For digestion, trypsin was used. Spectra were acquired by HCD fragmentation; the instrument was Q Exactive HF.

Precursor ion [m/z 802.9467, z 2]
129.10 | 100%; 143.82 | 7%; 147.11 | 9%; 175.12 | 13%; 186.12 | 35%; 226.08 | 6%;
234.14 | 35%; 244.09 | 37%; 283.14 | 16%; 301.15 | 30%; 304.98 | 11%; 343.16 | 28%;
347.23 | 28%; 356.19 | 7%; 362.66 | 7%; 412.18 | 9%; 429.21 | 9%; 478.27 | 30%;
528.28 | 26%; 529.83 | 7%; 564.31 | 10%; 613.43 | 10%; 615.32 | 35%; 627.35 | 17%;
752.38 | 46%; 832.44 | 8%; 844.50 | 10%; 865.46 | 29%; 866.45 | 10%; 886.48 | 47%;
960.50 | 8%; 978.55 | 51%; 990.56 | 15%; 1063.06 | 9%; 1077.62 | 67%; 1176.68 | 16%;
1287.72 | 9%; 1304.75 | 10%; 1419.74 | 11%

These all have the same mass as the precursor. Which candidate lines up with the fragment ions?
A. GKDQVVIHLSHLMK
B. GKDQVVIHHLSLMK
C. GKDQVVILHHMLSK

Option C.

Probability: 99%
Annotation: 129.10 [y1-H2O] | 1077.62 [y9] | 978.55 [y8] | 752.38 [y6] | 244.09 [internal DQ] | 186.12 [b2] | 615.32 [y5] | 234.14 [y2] | 301.15 [b3] | 478.27 [y4] | 865.46 [y7] | 343.16 [internal DQV] | 347.23 [y3] | 528.28 [b5] | 627.35 [b6] | 283.14 [b3-H2O] | 1176.68 [y10] | 990.56 [b9] | 564.31 [b10++] | 1304.75 [y11] | 429.21 [b4] | 147.11 [y1] | 412.18 [b4-NH3] | 1287.72 [y11-NH3]